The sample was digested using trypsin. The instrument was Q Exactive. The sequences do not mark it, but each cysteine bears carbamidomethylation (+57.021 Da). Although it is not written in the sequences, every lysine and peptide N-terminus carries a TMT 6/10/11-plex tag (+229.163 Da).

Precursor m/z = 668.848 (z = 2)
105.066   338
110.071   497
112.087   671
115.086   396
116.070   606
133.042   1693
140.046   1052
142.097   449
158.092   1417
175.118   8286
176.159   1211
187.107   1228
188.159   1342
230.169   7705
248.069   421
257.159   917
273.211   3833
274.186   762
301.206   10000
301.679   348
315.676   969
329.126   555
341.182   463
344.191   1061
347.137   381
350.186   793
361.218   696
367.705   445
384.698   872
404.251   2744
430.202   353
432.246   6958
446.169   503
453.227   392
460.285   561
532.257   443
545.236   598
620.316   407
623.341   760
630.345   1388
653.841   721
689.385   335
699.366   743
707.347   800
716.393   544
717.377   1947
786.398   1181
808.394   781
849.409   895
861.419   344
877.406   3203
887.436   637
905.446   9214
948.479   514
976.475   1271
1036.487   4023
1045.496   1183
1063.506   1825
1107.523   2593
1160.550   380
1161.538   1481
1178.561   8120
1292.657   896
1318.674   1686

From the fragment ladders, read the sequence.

The uncharged mass of the precursor at m/z 668.848 (2+) is 1335.681 Da.

y ions in order from the C-terminus, measured from water plus a proton (19.018):
y1 175.118: +156.100 = R
y2 274.186: +99.068 = V
y3 361.218: +87.032 = S
y4 460.285: +99.067 = V
y5 620.316: +160.031 = C(+57.02)
y6 707.347: +87.031 = S
y7 808.394: +101.047 = T
y8 905.446: +97.052 = P
y9 1036.487: +131.041 = M
Subtract the last y ion from the whole peptide (MH+): 300.20 = A with the terminal +229.16

The b series goes from the N-terminus, and its starting value is a proton (1.007):
b1 301.206: +300.199 = A with the terminal +229.16
b2 432.246: +131.040 = M
b4 630.345: +198.099 = maybe P + T; order not shown
b5 717.377: +87.032 = S
b6 877.406: +160.029 = C(+57.02)
b7 976.475: +99.069 = V
b8 1063.506: +87.031 = S
Delta mass, final b ion to full peptide (MH+ minus water): 255.17 = maybe R + V; order not shown

We match the spectrum to AMPTSCVSVR, calculated mass 1335.684 Da.

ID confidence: 99%
Peaks accounted for: [(112.087, "imm. R-NH3"), (133.042, "imm. C(cam)"), (158.092, "y1-NH3"), (175.118, "y1"), (187.107, "int(VS)"), (230.169, "cleaved tag"), (248.069, "int(SC)"), (257.159, "y2-NH3"), (273.211, "a1"), (274.186, "y2"), (301.206, "b1"), (329.126, "int(SCV-H2O)"), (344.191, "y3-NH3"), (347.137, "int(SCV)"), (361.218, "y3"), (404.251, "a2"), (432.246, "b2"), (446.169, "int(PTSC)"), (453.227, "y8++"), (460.285, "y4"), (545.236, "int(PTSCV)"), (620.316, "y5"), (630.345, "b4"), (689.385, "a5"), (699.366, "b5-H2O"), (707.347, "y6"), (717.377, "b5"), (808.394, "y7"), (849.409, "a6"), (877.406, "b6"), (887.436, "y8-H2O"), (905.446, "y8"), (948.479, "a7"), (976.475, "b7"), (1036.487, "y9"), (1045.496, "b8-H2O"), (1063.506, "b8")]